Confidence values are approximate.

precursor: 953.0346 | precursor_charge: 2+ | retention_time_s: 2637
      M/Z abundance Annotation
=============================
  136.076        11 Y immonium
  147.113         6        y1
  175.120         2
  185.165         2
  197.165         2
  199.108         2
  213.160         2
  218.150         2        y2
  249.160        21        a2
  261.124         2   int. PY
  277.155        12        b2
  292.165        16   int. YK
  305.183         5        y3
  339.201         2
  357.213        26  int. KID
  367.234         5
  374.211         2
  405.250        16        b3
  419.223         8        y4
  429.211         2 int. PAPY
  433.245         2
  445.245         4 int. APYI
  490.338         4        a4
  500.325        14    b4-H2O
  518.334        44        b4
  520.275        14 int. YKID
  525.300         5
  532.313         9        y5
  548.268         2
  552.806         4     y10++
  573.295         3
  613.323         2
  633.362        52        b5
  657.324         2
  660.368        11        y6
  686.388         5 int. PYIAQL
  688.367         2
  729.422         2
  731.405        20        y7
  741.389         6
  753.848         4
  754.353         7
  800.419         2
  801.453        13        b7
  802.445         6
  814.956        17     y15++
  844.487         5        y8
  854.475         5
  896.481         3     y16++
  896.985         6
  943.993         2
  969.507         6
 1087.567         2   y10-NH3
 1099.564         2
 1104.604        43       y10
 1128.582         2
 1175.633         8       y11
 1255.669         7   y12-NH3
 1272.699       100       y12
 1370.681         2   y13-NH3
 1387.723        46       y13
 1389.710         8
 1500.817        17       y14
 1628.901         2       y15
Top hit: LYKIDPAPYIAQLNSAK (prob. 50%) / LYKIDPAPYLAQLNSAK (prob. 50%)
Leucine and isoleucine cannot be told apart here.
Measured neutral mass: 1904.055 Da

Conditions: Sample species: Burkholderia sp. H5.7(2011). Sample details: strain: SRS-46; genome: SAMN08567954; material: cells; treatment: untreated (no uranium); dose: 0 µM uranium; time: 1 day; medium: 4 M medium with 0.04% yeast extract. Proteolysis was carried out with trypsin. Analysis was carried out on Q Exactive.